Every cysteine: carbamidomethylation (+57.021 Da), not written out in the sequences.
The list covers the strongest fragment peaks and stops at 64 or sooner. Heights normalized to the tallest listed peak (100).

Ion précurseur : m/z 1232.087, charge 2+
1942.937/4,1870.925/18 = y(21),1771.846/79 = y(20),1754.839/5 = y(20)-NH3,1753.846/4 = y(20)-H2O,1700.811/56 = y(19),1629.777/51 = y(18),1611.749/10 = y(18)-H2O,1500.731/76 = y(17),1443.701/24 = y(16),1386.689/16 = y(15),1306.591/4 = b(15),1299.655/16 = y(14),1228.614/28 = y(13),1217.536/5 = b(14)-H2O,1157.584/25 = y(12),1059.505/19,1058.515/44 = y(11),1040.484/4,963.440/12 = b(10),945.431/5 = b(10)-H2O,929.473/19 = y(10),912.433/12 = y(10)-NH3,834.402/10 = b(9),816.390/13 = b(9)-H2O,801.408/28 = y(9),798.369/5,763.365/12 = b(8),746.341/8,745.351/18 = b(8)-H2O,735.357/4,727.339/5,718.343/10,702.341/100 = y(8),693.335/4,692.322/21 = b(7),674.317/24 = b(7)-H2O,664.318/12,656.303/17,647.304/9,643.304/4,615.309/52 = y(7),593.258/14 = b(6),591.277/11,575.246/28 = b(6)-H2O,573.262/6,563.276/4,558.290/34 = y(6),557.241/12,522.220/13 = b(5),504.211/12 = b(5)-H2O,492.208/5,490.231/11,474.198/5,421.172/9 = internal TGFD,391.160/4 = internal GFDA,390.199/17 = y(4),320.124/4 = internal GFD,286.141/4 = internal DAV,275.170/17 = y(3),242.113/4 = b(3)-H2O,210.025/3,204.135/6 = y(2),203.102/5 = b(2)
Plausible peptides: {"TTGFDAVAAEGGSAAVEQVSGPADAGK": "99%"}
Modifications: none | Formula: C103H163N29O41 | Explained intensity: 85% | Bond coverage: 21 of 26 | Protein match: Electron transfer flavoprotein subunit alpha (etfA, Q9HZP7) | Position in protein: 149-175 | Observed mass: 2462.159 Da

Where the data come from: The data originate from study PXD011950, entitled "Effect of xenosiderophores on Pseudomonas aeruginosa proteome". The origin of the sample is Pseudomonas aeruginosa PAO1. Recorded for this sample: strain: PAO1; material: cell lysate; medium: iron-starvation medium. The sample was digested using trypsin. The instrument was Q Exactive.